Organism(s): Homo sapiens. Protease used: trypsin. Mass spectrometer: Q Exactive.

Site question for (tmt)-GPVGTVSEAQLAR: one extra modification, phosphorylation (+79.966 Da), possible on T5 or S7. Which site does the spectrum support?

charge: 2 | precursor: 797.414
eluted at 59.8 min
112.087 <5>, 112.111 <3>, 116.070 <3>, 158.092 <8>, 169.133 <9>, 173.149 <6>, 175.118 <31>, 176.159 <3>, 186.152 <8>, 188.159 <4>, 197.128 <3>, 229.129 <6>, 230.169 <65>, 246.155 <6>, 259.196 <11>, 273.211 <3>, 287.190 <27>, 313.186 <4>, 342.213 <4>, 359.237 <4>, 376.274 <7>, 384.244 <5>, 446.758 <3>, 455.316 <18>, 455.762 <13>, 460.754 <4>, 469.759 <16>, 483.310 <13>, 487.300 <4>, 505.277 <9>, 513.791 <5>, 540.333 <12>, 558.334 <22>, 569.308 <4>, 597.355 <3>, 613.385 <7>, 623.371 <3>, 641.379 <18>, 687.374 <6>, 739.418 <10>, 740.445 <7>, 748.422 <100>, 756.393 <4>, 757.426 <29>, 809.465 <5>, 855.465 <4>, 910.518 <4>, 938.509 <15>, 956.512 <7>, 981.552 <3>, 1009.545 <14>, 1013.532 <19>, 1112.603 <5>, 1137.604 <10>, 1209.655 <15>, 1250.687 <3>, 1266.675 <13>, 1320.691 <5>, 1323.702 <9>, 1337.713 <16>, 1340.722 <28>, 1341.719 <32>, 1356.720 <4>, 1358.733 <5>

The site that agrees with b5+ at 641.379 and b6+ at 740.445 is S7 and not T5. (tmt)-GPVGTVS(ph)EAQLAR, modified at S7.

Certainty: 0.99
Identified fragments:
748.422: p-H3PO4++
230.169: tag ion
175.118: y1+
287.190: b1+
558.334: y5+
1013.532: y10-H3PO4+
641.379: b5+
455.316: a3+
938.509: b8-H3PO4+
1209.655: y12-H3PO4+
1009.545: b9-H3PO4+
483.310: b3+
540.333: b4+
259.196: a1+
1137.604: b10-H3PO4+
169.133: internal PV-CO
158.092: y1-NH3+
956.512: y9-H3PO4+
613.385: a5+
740.445: b6+
229.129: y2-NH3+
246.155: y2+
687.374: y6+
1112.603: y11-H3PO4+
809.465: b7-H3PO4+
384.244: b2+
112.087: imm. R-NH3
756.393: y7-H3PO4+
359.237: y3+
855.465: y8-H3PO4+
487.300: y4+
313.186: internal AQL
342.213: y3-NH3+
623.371: b5-H2O+
197.128: internal PV
1250.687: b11-H3PO4+